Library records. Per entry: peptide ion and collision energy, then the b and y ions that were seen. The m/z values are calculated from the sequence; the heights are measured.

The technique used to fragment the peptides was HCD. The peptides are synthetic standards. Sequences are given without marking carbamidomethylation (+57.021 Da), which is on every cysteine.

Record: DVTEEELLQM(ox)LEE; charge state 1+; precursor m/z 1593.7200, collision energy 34
[215.103, 51] <b2+>
[277.103, 61] <y2+>
[316.150, 86] <b3+>
[445.193, 201] <b4+>
[537.222, 123] <y4+>
[574.235, 330] <b5+>
[665.281, 170] <y5+>
[703.278, 999] <b6+>
[778.365, 66] <y6+>
[816.362, 911] <b7+>
[929.446, 384] <b8+>
[1057.505, 83] <b9+>
[1204.540, 139] <b10+>

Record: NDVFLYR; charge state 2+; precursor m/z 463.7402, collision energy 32
[175.119, 159] <y1+>
[230.077, 479] <b2+>
[299.671, 20] <y4++>
[329.146, 172] <b3+>
[338.182, 207] <y2+>
[349.205, 2] <y5++>
[451.266, 328] <y3+>
[476.214, 3] <b4+>
[598.335, 999] <y4+>
[697.403, 373] <y5+>
[812.430, 100] <y6+>

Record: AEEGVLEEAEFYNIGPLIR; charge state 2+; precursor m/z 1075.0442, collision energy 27
[175.119, 157] <y1+>
[201.087, 230] <b2+>
[288.203, 53] <y2+>
[330.130, 132] <b3+>
[387.151, 239] <b4+>
[486.219, 417] <b5+>
[498.340, 430] <y4+>
[555.361, 999] <y5+>
[599.304, 218] <b6+>
[668.445, 197] <y6+>
[728.346, 184] <b7+>
[782.488, 376] <y7+>
[857.389, 195] <b8+>
[928.426, 133] <b9+>
[945.552, 427] <y8+>
[1057.468, 181] <b10+>
[1092.620, 459] <y9+>
[1204.537, 83] <b11+>
[1221.663, 463] <y10+>
[1292.700, 479] <y11+>
[1367.600, 50] <b12+>
[1421.742, 351] <y12+>
[1550.785, 413] <y13+>
[1594.727, 63] <b14+>
[1663.869, 419] <y14+>

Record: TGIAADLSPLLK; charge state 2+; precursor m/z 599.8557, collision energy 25
[147.113, 220] <y1+>
[159.076, 125] <b2+>
[260.197, 110] <y2+>
[272.160, 585] <b3+>
[343.198, 340] <b4+>
[414.235, 167] <b5+>
[464.279, 86] <y9++>
[470.334, 148] <y4+>
[520.821, 119] <y10++>
[529.262, 113] <b6+>
[557.366, 252] <y5+>
[670.450, 196] <y6+>
[785.477, 532] <y7+>
[856.514, 687] <y8+>
[927.551, 999] <y9+>

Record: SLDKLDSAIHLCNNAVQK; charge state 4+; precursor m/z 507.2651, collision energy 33
[147.113, 889] <y1+>
[201.123, 851] <b2+>
[275.171, 599] <y2+>
[316.150, 132] <b3+>
[374.240, 716] <y3+>
[445.277, 420] <y4+>
[540.788, 212] <b10++>
[542.272, 448] <y9++>
[557.329, 146] <b5+>
[559.320, 117] <y5+>
[570.970, 183] <y15+++>
[597.330, 151] <b11++>
[609.312, 994] <y16+++>
[634.332, 320] <y11++>
[647.007, 197] <y17+++>
[672.356, 186] <b6+>
[673.363, 241] <y6+>
[677.345, 288] <b12++>
[677.848, 498] <y12++>
[734.367, 520] <b13++>
[735.362, 824] <y13++>
[759.388, 137] <b7+>
[791.388, 203] <b14++>
[791.904, 999] <y14++>
[833.393, 410] <y7+>
[943.509, 197] <b9+>
[946.477, 332] <y8+>
[1083.536, 204] <y9+>

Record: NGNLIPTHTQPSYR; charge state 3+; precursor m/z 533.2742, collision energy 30
[172.072, 119] <b2+>
[175.119, 53] <y1+>
[261.637, 10] <y4++>
[286.115, 117] <b3+>
[399.199, 73] <b4+>
[425.214, 10] <y3+>
[444.720, 159] <y7++>
[495.244, 92] <y8++>
[522.267, 149] <y4+>
[543.770, 999] <y9++>
[600.312, 279] <y10++>
[650.326, 48] <y5+>
[656.854, 42] <y11++>
[713.875, 21] <y12++>
[742.386, 21] <y13++>
[751.373, 105] <y6+>
[888.432, 36] <y7+>
[989.480, 27] <y8+>
[1086.533, 152] <y9+>

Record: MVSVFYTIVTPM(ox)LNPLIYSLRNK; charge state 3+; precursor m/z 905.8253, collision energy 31
[147.113, 81] <y1+>
[231.116, 721] <b2+>
[261.156, 113] <y2+>
[318.148, 612] <b3+>
[417.217, 142] <b4+>
[564.285, 95] <b5+>
[617.373, 296] <y5+>
[739.413, 72] <y12++>
[780.436, 574] <y6+>
[787.940, 999] <y13++>
[838.464, 507] <y14++>
[887.998, 329] <y15++>
[893.520, 223] <y7+>
[944.540, 147] <y16++>
[995.064, 215] <y17++>
[1076.595, 180] <y18++>
[1103.657, 790] <y9+>
[1150.130, 210] <y19++>
[1217.700, 191] <y10+>
[1330.784, 110] <y11+>
[1574.872, 432] <y13+>
[1675.920, 136] <y14+>
[1774.988, 72] <y15+>

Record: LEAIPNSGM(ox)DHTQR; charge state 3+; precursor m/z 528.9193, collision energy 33
[175.119, 34] <y1+>
[243.134, 449] <b2+>
[271.146, 6] <y4++>
[303.178, 25] <y2+>
[314.171, 414] <b3+>
[404.225, 41] <y3+>
[427.255, 15] <b4+>
[430.688, 11] <y7++>
[474.204, 54] <y8++>
[531.225, 93] <y9++>
[541.284, 93] <y4+>
[579.751, 999] <y10++>
[636.294, 41] <y11++>
[656.311, 31] <y5+>
[671.812, 18] <y12++>
[736.333, 4] <y13++>
[803.346, 10] <y6+>
[860.368, 31] <y7+>
[947.400, 84] <y8+>
[1061.443, 43] <y9+>
[1158.496, 61] <y10+>